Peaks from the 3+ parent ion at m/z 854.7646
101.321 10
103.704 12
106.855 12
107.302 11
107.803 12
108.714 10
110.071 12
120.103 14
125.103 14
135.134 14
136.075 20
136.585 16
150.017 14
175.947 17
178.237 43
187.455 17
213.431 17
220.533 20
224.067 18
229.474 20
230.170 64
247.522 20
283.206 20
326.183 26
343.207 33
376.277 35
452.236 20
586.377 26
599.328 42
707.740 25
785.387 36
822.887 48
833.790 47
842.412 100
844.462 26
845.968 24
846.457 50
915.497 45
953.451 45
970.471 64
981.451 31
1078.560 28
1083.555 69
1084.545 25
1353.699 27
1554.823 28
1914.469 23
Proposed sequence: EEVK(+229.16)EAYMGNVLQGGEGQAPAR
Confidence: highly likely
PTMs: a TMT 6/10/11-plex tag on K4
Molecular formula: C106[13C]4H177N30[15N]O37S
Precursor error: -1.1 ppm
Bond coverage: 10 of 21
Organism: Felis catus
Observed mass: 2561.272 Da
Residues whose order the peaks leave open: E1-E5, G9-V11, G15-E16, G17-A19, P20-R22
Identified fragments: 136.075 [immonium Y], 230.170 [whole tag], 326.183 [y3-NH3], 343.207 [y3], 586.377 [internal EVK(+229.16)], 599.328 [y6], 785.387 [y8], 842.412 [y9], 844.462 [b5], 915.497 [b6], 953.451 [y10-NH3], 970.471 [y10], 1078.560 [b7], 1083.555 [y11], 1353.699 [y14]

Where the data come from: Source organism: Felis catus. Recorded for this sample: material: kidney medulla. Proteins were cut into peptides with trypsin. For these measurements the instrument was Orbitrap Fusion Lumos.